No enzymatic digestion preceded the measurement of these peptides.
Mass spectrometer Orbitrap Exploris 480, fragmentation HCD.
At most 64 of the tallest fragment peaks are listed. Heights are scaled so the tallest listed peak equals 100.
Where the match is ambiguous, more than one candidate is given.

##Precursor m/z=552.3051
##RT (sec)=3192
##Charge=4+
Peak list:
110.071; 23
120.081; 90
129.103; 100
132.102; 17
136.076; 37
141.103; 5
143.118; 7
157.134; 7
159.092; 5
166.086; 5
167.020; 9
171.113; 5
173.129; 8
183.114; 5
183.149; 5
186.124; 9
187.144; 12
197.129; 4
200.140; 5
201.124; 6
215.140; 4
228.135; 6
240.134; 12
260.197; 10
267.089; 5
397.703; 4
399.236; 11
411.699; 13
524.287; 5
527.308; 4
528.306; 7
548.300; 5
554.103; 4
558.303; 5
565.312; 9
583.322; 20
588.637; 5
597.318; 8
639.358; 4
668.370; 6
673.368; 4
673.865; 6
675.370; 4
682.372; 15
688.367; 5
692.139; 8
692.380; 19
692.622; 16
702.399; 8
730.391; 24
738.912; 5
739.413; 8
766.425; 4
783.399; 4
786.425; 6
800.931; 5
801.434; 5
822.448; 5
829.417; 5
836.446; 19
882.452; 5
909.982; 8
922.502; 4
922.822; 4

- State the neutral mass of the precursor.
  2205.191 Da, where the mass equals 4 times (m/z − 1.00728).

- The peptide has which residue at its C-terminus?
  The residue is leucine or isoleucine (L/I).

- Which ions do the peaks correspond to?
  132.10 (y1 +L) | 260.20 (y2 +K) | 682.37 (y12^2+) | 738.91 (y13^2+ +L) | 399.24 (b3 +REL) | 583.32 (b5 +PS) | 730.39 (b6 +F) | 800.93 (b14^2+) | 836.45 (b15^2+ +A) | 909.98 (b16^2+ +F) | 692.38 (b18^3+ +QK) | 673.37 (y12-H2O^2+) | 673.87 (y12-NH3^2+) | 240.13 (b4-NH3^2+) | 565.31 (b5-H2O) | 702.40 (a6) | 120.08 (immonium F) | 739.41 (y13^2+ isotope) | 801.43 (b14^2+ isotope)

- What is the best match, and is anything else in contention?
  RELPSFLGKRTDEAAFQKL (99%)

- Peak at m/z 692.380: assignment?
  m/z 692.380, ion b18^3+, the first 18 residues (RELPSFLGKRTDEAAFQK), charge 3+.